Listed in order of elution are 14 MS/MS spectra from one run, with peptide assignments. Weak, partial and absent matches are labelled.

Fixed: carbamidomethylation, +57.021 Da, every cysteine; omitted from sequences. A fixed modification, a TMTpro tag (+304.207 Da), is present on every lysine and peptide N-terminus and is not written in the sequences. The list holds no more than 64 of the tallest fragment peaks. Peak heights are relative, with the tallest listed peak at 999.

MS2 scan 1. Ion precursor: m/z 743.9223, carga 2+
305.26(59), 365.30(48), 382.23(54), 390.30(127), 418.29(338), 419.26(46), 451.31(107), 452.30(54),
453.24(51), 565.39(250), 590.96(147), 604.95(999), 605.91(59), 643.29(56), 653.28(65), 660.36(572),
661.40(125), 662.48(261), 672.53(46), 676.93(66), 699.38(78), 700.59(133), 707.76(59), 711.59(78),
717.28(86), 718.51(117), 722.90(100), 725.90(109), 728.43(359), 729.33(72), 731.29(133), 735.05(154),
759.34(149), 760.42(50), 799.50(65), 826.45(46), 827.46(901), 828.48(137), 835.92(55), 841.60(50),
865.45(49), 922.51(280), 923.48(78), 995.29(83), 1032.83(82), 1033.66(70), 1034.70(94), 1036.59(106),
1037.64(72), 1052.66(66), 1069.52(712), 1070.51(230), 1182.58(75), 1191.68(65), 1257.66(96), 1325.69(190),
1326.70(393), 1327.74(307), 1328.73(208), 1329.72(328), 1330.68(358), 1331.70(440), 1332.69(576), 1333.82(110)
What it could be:
1) LFYVPQRPY	near certain
Precursor mass error: -0.3 ppm
Source protein: ATP-binding cassette sub-family D member 3 (ABCD3, P28288)
Position in protein: 505-513
Neutral mass: 1485.830 Da
Peptide ends: one end was not made by the enzyme
Fragment assignments: {"604.95": "b7++", "827.46": "b4", "1069.52": "y8", "660.36": "y5", "728.43": "b3", "418.29": "b1", "922.51": "y7", "565.39": "b2", "1070.51": "y8 isotope", "735.05": "parent-H2O++", "759.34": "y6", "828.48": "b4 isotope", "390.30": "a1", "661.40": "y5 isotope", "923.48": "y7 isotope", "729.33": "b3 isotope", "1052.66": "b6", "1191.68": "b7-NH3", "799.50": "a4", "643.29": "y5-NH3", "760.42": "y6 isotope", "419.26": "b1 isotope"}

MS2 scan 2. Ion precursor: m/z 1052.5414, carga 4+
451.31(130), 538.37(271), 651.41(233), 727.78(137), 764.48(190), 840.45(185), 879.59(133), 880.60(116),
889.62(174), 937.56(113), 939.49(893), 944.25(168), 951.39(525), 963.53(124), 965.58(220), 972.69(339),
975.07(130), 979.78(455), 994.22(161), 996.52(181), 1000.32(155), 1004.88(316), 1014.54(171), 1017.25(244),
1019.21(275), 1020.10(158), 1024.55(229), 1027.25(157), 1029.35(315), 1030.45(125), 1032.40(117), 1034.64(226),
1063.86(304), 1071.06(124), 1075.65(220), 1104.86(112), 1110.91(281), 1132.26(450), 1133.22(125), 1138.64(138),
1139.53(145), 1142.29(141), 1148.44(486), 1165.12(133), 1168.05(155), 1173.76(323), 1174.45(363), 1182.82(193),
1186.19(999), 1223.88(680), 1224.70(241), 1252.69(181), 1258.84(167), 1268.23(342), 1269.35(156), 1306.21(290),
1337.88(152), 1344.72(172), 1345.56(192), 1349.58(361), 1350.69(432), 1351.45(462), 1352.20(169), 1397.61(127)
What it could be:
1) EAESCDCLQGFQLTHSLGGGTGSGM(ox)GTLLISKIR as its M+2 isotope	long shot
2) EAESCDCLQGFQLTHSLGGGTGSGM(ox)GTLLLSKIR as its M+2 isotope	long shot
Neutral mass: 4206.136 Da (M+2 peak)
Fragment assignments for the leading candidate: {"979.78": "y26+++", "1349.58": "b23++", "1268.23": "b21-H2O++", "996.52": "b6", "1397.61": "b9"}

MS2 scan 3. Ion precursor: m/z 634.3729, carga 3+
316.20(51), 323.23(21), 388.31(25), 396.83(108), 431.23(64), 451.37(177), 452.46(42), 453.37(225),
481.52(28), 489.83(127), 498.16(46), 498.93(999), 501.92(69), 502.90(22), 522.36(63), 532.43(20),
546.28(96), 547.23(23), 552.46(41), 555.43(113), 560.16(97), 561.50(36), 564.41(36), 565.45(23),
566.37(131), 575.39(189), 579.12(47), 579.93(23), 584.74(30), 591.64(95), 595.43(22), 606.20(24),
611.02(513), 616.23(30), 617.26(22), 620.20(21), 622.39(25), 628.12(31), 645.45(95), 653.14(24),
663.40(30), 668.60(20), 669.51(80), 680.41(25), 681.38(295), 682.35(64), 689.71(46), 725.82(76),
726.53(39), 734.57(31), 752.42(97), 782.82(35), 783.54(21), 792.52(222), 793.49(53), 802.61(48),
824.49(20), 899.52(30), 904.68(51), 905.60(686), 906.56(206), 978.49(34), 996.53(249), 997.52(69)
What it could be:
1) QLVFLPFADDK	near certain
Precursor mass error: +0.7 ppm
Source protein: X-ray repair cross-complementing protein 6 (XRCC6, P12956)
Position in protein: 433-443
Neutral mass: 1900.097 Da
Peptide ends: one end was not made by the enzyme
Fragment assignments: {"498.93": "y6++", "905.60": "b5", "611.02": "b8++", "681.38": "y3", "996.53": "y6", "453.37": "b5++", "792.52": "b4", "906.56": "b5 isotope", "575.39": "b7++", "451.37": "y1", "566.37": "y2", "489.83": "y6-H2O++", "555.43": "y7++", "396.83": "b4++", "752.42": "y4", "546.28": "b2 or y7-H2O++", "645.45": "b3", "997.52": "y6 isotope", "682.35": "y3 isotope", "793.49": "b4 isotope", "452.46": "y1 isotope", "899.52": "y5", "663.40": "y3-H2O"}

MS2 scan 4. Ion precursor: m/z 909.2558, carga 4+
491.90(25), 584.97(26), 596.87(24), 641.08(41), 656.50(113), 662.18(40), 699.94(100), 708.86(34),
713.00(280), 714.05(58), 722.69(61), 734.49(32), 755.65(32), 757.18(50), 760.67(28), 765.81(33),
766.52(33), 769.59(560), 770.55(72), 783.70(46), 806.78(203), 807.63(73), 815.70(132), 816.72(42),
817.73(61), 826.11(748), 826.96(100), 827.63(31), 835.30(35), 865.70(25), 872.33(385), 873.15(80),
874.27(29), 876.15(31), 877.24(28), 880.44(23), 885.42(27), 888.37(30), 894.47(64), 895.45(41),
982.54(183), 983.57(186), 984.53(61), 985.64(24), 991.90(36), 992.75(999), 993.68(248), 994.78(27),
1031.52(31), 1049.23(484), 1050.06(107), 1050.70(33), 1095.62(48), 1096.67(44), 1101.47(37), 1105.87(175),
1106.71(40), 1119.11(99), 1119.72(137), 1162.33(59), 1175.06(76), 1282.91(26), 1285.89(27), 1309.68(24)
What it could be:
1) HIAQLAGNSDLILPVPAFNVIN(deam)GGSHAGNK	toss-up
2) HIAQLAGNSDLILPVPAFN(deam)VINGGSHAGNK	long shot
Neutral mass: 3632.994 Da
Fragment assignments for the leading candidate: {"992.75": "y17++", "826.11": "b13++", "769.59": "b12++", "1049.23": "y18++", "713.00": "b11++", "983.57": "y17-H2O++", "1105.87": "y19++", "656.50": "b10++", "699.94": "y18+++", "894.47": "y15++", "1162.33": "y20++", "1031.52": "y8"}

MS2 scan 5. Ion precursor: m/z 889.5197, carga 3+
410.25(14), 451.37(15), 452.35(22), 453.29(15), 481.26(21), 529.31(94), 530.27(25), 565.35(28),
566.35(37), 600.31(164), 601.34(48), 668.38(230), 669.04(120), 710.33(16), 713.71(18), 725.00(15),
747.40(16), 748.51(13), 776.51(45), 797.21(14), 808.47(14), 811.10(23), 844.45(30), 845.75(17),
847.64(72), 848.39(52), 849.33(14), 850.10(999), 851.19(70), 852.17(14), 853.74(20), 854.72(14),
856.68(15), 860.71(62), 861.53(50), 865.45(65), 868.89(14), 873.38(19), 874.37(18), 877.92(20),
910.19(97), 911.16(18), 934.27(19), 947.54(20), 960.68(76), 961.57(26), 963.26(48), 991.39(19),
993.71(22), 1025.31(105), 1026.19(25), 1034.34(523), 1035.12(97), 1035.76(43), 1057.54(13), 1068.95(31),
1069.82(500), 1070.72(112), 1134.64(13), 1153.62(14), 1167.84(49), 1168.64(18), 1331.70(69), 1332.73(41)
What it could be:
1) VETGVLKPGMVVTFAPVNVT	very likely
Precursor mass error: -0.0 ppm
Neutral mass: 2665.537 Da
Peptide ends: one end was not made by the enzyme
Fragment assignments: {"1034.34": "b14++", "1069.82": "b15++", "668.38": "b7++", "600.31": "y6", "1025.31": "b14-H2O++", "910.19": "b12++", "529.31": "y5", "960.68": "b13++", "1331.70": "y13", "860.71": "b11++", "1167.84": "b17++", "601.34": "y6 isotope", "1332.73": "y13 isotope", "530.27": "y5 isotope", "811.10": "b10++", "947.54": "y9"}

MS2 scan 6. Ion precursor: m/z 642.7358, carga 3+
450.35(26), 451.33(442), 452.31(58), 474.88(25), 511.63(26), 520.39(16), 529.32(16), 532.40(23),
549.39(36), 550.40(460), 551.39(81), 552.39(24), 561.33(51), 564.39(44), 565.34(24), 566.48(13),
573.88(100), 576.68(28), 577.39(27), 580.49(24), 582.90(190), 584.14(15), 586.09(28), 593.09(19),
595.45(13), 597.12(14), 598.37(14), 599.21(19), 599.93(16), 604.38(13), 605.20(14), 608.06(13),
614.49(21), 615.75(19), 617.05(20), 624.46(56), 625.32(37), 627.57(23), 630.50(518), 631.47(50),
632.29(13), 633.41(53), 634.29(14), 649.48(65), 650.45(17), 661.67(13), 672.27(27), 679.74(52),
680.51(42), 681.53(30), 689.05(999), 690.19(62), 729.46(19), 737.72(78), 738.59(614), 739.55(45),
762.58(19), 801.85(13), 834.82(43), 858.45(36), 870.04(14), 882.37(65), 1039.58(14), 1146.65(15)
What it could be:
1) VFIGNLN(deam)TLVVK	likely
2) VFIGN(deam)LNTLVVK	long shot
Neutral mass: 1925.186 Da
Fragment assignments for the leading candidate: {"738.59": "b11++", "630.50": "b9-H2O++", "550.40": "y2", "451.33": "y1", "582.90": "b8++", "573.88": "b8-H2O++", "649.48": "y3", "452.31": "y1 isotope", "474.88": "b6++", "650.45": "y3 isotope"}

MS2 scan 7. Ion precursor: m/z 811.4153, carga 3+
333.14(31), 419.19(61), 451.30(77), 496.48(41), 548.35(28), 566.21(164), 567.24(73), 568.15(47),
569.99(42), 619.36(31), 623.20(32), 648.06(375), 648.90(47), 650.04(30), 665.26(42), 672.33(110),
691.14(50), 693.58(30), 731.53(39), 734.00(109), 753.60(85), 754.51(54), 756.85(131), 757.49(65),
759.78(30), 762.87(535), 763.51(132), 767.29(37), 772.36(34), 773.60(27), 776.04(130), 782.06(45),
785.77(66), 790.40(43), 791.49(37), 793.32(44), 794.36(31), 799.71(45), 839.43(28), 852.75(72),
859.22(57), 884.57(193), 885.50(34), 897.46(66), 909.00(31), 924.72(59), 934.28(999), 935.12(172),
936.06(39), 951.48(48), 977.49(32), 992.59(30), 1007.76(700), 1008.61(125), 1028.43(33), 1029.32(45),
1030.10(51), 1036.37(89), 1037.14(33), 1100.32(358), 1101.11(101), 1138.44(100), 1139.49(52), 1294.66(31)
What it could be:
1) SGPFGQIFRPDNFVFGQSGA	near certain
Precursor mass error: -0.2 ppm
Neutral mass: 2431.224 Da
Peptide ends: one end was not made by the enzyme
Fragment assignments: {"934.28": "b14++", "1007.76": "b15++", "648.06": "y12++ or b9++", "1100.32": "b17++", "884.57": "b13++", "566.21": "y6", "1138.44": "y11 or b8", "1036.37": "b16++", "753.60": "b11++", "567.24": "y6 isotope", "419.19": "y5", "665.26": "y7", "992.59": "y18++"}

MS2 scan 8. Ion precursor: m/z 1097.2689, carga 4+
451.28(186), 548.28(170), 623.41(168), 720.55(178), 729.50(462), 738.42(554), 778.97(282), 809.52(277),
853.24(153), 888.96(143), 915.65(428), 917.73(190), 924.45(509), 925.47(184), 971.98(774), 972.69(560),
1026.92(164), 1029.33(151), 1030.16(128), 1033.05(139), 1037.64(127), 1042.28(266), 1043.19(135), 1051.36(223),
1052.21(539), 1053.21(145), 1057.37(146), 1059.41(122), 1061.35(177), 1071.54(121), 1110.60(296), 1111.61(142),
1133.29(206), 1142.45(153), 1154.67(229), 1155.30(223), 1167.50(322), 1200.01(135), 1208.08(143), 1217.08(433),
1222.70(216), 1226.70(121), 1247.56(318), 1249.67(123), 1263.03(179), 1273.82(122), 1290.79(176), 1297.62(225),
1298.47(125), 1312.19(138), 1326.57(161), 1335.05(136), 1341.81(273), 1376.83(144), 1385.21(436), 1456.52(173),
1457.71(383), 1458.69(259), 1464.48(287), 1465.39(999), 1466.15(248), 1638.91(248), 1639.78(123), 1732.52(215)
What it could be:
1) EKLDGLYECILCACCSTSCPSYWWN(deam)GDK	near certain
Precursor mass error: +1.6 ppm
Source protein: Succinate dehydrogenase [ubiquinone] iron-sulfur subunit, mitochondrial (SDHB, P21912)
Position in protein: 178-205
Neutral mass: 4385.046 Da
Fragment assignments: {"1465.39": "b19++", "971.98": "b11++", "738.42": "y4", "1052.21": "b12++", "924.45": "y5", "729.50": "y9++", "1385.21": "b18++", "915.65": "b10++", "1457.71": "y9", "1167.50": "b14++", "1247.56": "b15++", "1110.60": "y6", "778.97": "b8++", "809.52": "y10++", "1341.81": "b17++", "1458.69": "y9 isotope", "1638.91": "b22++", "1222.70": "y17++", "451.28": "y1", "925.47": "y5 isotope", "548.28": "y2-H2O or b4++", "623.41": "y3", "1026.92": "y14++", "1142.45": "y16++", "1111.61": "y6 isotope", "1273.82": "y7"}

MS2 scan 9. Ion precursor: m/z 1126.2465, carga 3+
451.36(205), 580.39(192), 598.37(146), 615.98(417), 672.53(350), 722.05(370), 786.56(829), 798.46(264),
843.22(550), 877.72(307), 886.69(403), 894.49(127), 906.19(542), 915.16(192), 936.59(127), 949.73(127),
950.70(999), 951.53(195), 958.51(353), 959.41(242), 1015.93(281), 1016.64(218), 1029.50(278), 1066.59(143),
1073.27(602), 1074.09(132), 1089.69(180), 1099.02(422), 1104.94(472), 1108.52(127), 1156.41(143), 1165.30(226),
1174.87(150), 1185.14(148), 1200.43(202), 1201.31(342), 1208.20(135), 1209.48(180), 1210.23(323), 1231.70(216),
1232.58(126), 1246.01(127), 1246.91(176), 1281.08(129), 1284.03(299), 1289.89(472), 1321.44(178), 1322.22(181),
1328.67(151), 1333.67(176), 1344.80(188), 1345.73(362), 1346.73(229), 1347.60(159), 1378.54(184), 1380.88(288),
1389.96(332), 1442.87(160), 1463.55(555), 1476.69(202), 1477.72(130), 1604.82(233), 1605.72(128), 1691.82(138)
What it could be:
1) FEALAAHDALVELSGAMNTTACSLM(ox)K as its M+1 isotope	very likely
Source protein: Fumarate hydratase, mitochondrial (FH, P07954)
Position in protein: 312-337
Neutral mass: 3375.718 Da (M+1 peak)
Fragment assignments: {"950.70": "b16++", "786.56": "b12++", "1073.27": "b18++", "1463.55": "b25++", "843.22": "b13++", "906.19": "b15-H2O++", "1289.89": "b22++", "615.98": "b9++", "886.69": "b14++", "722.05": "b11++", "1345.73": "y9", "958.51": "y5", "672.53": "b10++", "1389.96": "b24++", "877.72": "b14-H2O++", "1380.88": "b24-H2O++", "1015.93": "b17++", "1029.50": "y6", "798.46": "y4", "959.41": "y5 isotope", "1604.82": "y12", "1346.73": "y9 isotope", "1165.30": "b20-H2O++", "1231.70": "y8", "451.36": "y1", "1476.69": "y10", "915.16": "b15++", "580.39": "y2-H2O or b8++", "1209.48": "b21++", "1442.87": "b11", "1328.67": "y9-NH3", "598.37": "y2", "1691.82": "y13", "1477.72": "y10 isotope", "1605.72": "y12 isotope", "1232.58": "y8 isotope"}

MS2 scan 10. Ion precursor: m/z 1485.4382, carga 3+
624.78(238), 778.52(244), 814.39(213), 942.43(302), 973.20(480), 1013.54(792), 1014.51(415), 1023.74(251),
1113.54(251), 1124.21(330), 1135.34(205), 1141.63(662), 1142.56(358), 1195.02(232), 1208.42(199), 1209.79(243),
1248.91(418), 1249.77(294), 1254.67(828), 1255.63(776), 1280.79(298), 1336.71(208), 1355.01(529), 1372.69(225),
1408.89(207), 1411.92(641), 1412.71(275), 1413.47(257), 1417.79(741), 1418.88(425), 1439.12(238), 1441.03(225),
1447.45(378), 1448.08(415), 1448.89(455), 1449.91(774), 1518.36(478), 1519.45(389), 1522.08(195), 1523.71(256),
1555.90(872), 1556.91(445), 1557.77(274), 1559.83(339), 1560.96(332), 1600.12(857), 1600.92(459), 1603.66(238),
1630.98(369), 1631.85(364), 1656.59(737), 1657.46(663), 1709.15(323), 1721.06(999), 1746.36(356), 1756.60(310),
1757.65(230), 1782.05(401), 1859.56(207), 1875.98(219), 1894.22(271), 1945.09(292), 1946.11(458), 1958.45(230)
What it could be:
1) KSPLTICFPEYTGPN(deam)TYEDAAAYIQAQFESK as its M+1 isotope	toss-up
2) KSPLTICFPEYTGPNTYEDAAAYIQAQFESK as its M+2 isotope	long shot
3) KSPLTICFPEYTGPNTYEDAAAYIQ(deam)AQFESK as its M+1 isotope	long shot
Source protein: Guanine nucleotide-binding protein G(o) subunit alpha (GNAO1, P09471)
Position in protein: 281-311
Neutral mass: 4453.293 Da (M+1 peak)
Fragment assignments for the leading candidate: {"1721.06": "b25++", "1555.90": "b8", "1600.12": "b23++", "1254.67": "y8", "1013.54": "y6", "1255.63": "y8 isotope", "1449.91": "y23++", "1417.79": "y9", "1141.63": "y7", "1355.01": "b18++", "973.20": "b11++", "1556.91": "b8 isotope", "1418.88": "y9 isotope", "1248.91": "b6", "1014.51": "y6 isotope", "1448.08": "b20++", "1782.05": "b10", "1630.98": "y12", "1631.85": "y12 isotope", "1142.56": "y7 isotope", "1559.83": "y11", "1560.96": "y11 isotope", "1756.60": "b26++", "942.43": "y5", "1249.77": "b6 isotope", "1945.09": "b11", "1894.22": "b28++", "1523.71": "y24++", "1023.74": "b12++", "778.52": "b8++", "1603.66": "y25++", "624.78": "b6++", "1958.45": "b29++", "814.39": "y4", "1336.71": "y21++", "1408.89": "b7"}

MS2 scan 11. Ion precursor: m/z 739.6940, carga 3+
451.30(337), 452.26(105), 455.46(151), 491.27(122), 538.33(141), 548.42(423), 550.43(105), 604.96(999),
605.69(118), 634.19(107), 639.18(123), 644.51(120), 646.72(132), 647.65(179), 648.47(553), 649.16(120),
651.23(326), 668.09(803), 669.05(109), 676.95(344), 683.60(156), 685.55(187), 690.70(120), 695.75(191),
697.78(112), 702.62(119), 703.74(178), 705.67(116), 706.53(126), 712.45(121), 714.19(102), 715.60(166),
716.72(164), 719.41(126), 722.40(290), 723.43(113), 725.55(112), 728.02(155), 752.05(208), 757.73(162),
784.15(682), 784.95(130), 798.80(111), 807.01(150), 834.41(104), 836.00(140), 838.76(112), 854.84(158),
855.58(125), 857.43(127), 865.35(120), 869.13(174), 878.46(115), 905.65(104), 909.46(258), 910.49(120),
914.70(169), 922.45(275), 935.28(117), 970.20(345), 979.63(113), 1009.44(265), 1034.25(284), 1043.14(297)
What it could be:
1) CPALYWLSGLTCTEQN	very likely
Precursor mass error: +1.6 ppm
Source protein: S-formylglutathione hydrolase (ESD, P10768)
Position in protein: 45-60
Neutral mass: 2216.060 Da
Peptide ends: one end was not made by the enzyme
Fragment assignments: {"604.96": "b7++", "668.09": "b9-H2O++", "784.15": "b11++", "648.47": "b8++", "548.42": "b6++", "970.20": "b14-H2O++", "676.95": "b9++", "651.23": "y5", "1043.14": "b15++", "922.45": "y8", "1009.44": "y9", "909.46": "b5", "914.70": "b13++", "491.27": "y4", "910.49": "b5 isotope", "865.35": "y7", "634.19": "y5-NH3"}

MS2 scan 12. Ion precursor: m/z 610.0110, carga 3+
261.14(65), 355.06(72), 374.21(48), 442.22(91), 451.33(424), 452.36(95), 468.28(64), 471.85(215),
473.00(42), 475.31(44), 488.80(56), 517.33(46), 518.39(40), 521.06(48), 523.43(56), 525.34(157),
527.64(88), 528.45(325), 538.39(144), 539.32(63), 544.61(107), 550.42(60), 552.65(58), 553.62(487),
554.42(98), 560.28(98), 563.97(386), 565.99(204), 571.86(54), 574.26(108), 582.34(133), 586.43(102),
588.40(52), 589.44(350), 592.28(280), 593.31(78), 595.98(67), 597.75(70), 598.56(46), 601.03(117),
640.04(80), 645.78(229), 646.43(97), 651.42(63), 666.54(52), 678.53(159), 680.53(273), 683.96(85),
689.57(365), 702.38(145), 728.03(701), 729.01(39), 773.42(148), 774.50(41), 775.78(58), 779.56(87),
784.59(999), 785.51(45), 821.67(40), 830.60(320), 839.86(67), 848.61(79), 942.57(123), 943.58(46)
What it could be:
1) LTFLYLANDVIQN	very likely
Precursor mass error: +0.5 ppm
Neutral mass: 1827.011 Da
Peptide ends: one end was not made by the enzyme
Fragment assignments: {"784.59": "b11++", "728.03": "b10++", "563.97": "b7++", "528.45": "b6++", "678.53": "b9++", "773.42": "y7", "702.38": "y6", "942.57": "b5", "779.56": "b4", "848.61": "b12++", "261.14": "y2", "666.54": "b3", "588.40": "y5", "374.21": "y3", "943.58": "b5 isotope", "774.50": "y7 isotope"}

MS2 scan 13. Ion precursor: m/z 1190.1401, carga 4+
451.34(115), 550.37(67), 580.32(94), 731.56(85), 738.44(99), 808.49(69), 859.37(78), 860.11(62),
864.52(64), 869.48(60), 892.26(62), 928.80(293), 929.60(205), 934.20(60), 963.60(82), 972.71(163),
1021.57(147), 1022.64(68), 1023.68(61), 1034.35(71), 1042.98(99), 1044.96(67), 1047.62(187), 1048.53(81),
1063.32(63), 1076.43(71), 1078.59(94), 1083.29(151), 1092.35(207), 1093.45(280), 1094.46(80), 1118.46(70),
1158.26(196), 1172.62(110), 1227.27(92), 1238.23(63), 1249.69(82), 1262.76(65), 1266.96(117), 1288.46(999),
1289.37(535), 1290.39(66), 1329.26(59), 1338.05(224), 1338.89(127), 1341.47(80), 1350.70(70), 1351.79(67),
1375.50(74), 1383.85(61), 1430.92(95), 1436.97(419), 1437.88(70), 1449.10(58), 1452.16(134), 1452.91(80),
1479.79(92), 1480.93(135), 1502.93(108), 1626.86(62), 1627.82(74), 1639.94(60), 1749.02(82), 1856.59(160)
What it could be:
1) FDGALNVDLTEFQTN(deam)LVPYPRIHFPLATYAPVISAEK as its M+1 isotope	toss-up
2) FDGALNVDLTEFQ(deam)TNLVPYPRIHFPLATYAPVISAEK as its M+1 isotope	long shot
3) FDGALN(deam)VDLTEFQTNLVPYPRIHFPLATYAPVISAEK as its M+1 isotope	long shot
Neutral mass: 4756.531 Da (M+1 peak)
Fragment assignments for the leading candidate: {"1436.97": "y11-NH3", "1093.45": "y26+++", "1092.35": "b17++", "1047.62": "y7", "1021.57": "b7", "451.34": "y1", "738.44": "y4", "580.32": "y2", "1479.79": "b11", "1249.69": "b9", "1048.53": "y7 isotope", "1627.82": "b12 isotope", "1350.70": "b10", "1437.88": "y11-NH3 isotope", "808.49": "b5", "1022.64": "b7 isotope", "1351.79": "b10 isotope", "1626.86": "b12"}

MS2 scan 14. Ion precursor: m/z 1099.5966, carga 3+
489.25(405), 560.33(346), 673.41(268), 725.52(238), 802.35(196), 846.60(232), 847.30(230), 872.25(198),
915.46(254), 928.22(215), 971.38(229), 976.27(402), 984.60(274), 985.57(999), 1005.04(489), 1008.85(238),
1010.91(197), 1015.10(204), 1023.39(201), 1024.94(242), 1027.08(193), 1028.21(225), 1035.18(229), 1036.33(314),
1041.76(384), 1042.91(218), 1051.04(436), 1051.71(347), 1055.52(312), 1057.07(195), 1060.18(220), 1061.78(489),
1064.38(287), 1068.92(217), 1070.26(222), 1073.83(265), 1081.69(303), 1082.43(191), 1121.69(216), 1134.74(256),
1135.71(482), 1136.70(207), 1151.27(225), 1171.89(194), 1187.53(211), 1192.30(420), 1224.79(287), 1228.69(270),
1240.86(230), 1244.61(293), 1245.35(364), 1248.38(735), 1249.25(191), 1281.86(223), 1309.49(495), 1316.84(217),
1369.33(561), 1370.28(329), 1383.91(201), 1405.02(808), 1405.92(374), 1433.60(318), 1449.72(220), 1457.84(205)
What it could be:
1) IGVGAPVYM(ox)AAVLEYLTAEILELAGN(deam)AAR	likely
Neutral mass: 3295.768 Da
Fragment assignments: {"1405.02": "b24++", "1248.38": "b21++", "1369.33": "b23++", "1061.78": "b8 or b18-H2O++", "489.25": "y5", "560.33": "y6", "1433.60": "b25++", "984.60": "b16++", "1228.69": "y12", "673.41": "y7", "915.46": "y9", "846.60": "b14++", "1240.86": "y23-H2O++", "1035.18": "b17++", "1449.72": "b12", "928.22": "b15++", "802.35": "y8"}

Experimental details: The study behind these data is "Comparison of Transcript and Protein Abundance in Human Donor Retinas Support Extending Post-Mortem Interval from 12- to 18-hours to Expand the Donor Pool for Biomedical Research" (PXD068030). This one is from Homo sapiens. Experimental condition: material: retina (macular punch inferior to fovea); mixed in multiplex: post-mortem interval 12 h and 18 h, 7 donors; fraction: high pH fraction 33% acetonitrile. Enzyme: trypsin. Mass spectrometer Orbitrap Eclipse, fragmentation CID. Expect fragment mass errors of up to 0.5 m/z.